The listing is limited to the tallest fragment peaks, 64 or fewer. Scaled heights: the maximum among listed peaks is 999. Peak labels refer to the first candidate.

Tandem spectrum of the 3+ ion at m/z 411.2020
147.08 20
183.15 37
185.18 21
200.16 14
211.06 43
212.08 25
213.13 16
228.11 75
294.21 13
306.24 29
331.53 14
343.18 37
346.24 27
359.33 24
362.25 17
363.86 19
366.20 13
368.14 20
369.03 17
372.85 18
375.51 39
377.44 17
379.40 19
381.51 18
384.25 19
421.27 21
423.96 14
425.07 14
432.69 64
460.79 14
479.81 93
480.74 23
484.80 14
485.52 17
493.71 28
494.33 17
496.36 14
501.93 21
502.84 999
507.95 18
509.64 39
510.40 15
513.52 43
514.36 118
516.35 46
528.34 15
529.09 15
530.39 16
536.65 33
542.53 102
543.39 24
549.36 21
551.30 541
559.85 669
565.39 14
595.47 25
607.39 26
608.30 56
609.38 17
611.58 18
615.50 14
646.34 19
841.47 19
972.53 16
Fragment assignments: 359.33 y3, 306.24 y5++, 421.27 y7++, 502.84 y8++, 559.85 y9++, 228.11 b2, 493.71 y8-H2O++, 211.06 b2-NH3
Peptide matches:
  LNYS[+27.9949]DHDVIK: fairly confident
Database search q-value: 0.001 | Observed mass: 1230.584 Da | Order not shown by the fragments: S4-D5, H6-D7, V8-K10

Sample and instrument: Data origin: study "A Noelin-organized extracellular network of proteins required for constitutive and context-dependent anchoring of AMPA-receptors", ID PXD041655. Species listed for the study: Mus musculus and Rattus norvegicus. The sample: method: Orbitrap Elite, nanoLC-MS/MS, CID top-10, positive; genotype: wild type; treatment: affinity purification with anti-GluA1-4 antibody mix. The digestion used trypsin. The spectra were recorded with CID fragmentation. Fragment masses are of low resolution, good to about 0.5 m/z.